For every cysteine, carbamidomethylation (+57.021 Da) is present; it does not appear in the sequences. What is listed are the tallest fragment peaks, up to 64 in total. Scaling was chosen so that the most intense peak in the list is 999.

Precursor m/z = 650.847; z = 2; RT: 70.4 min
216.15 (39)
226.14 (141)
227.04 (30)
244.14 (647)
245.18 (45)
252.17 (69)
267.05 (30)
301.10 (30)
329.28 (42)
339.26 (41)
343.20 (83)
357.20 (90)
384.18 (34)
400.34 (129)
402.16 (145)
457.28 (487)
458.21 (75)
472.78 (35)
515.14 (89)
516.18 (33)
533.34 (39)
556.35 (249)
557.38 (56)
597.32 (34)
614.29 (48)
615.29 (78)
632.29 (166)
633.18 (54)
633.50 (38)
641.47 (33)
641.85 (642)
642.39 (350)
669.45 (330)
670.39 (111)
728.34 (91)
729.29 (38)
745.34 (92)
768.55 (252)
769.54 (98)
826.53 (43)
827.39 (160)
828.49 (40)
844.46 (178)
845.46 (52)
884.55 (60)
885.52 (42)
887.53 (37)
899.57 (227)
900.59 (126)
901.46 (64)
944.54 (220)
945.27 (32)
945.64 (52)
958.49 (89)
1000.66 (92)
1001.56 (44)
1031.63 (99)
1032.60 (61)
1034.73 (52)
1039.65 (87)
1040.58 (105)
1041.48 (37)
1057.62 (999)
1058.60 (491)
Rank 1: NEGTMVLVGGVPK
Reliability: 99%
Other contenders: nothing close
Theoretical neutral mass: 1299.6857 Da; Protein match: Enoyl reductase (ER) domain-containing protein (AB1Y20_020016, A0AB34JWU6); Species: Prymnesium parvum; Neutral mass: 1299.679 Da; Order taken from the database: N1-E2, V11-K13
Ion assignments: 1057.62 y11 | 244.14 y2 or b2 | 641.85 prec-H2O(2+) | 1058.60 y11 13C | 457.28 y5 | 669.45 y7 | 768.55 y8 | 556.35 y6 | 899.57 y9 | 844.46 b8 | 632.29 b6 | 827.39 b8-NH3 | 402.16 b4 | 226.14 b2-H2O or y2-H2O | 400.34 y4 | 900.59 y9 13C | 670.39 y7 13C | 1040.58 b11-NH3 or y11-NH3 | 769.54 y8 13C | 745.34 b7 | 1000.66 y10 | 728.34 b7-NH3 | 958.49 b10 | 515.14 b5-H2O | 1039.65 y11-H2O | 343.20 y3 | 615.29 b6-NH3 | 458.21 y5 13C | 901.46 b9 | 884.55 b9-NH3 | 557.38 y6 13C | 633.18 b6 13C | 845.46 b8 13C | 614.29 b6-H2O | 1001.56 y10 13C | 826.53 b8-H2O | 885.52 b9-NH3 13C | 828.49 b8-NH3 13C | 533.34 b5 | 216.15 a2 | 729.29 b7-NH3 13C | 384.18 b4-H2O | 301.10 b3

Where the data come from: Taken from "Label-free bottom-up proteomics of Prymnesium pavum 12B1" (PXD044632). Sample organism: Prymnesium parvum. Recorded for this sample: strain: 12B1; material: lyophilized cell pellet; extract: tryptic peptides (urea/SDS lysate). The digestion used trypsin. Tandem mass spectra were obtained on Orbitrap Fusion by means of CID fragmentation. Fragment masses are of low resolution, good to about 0.5 m/z.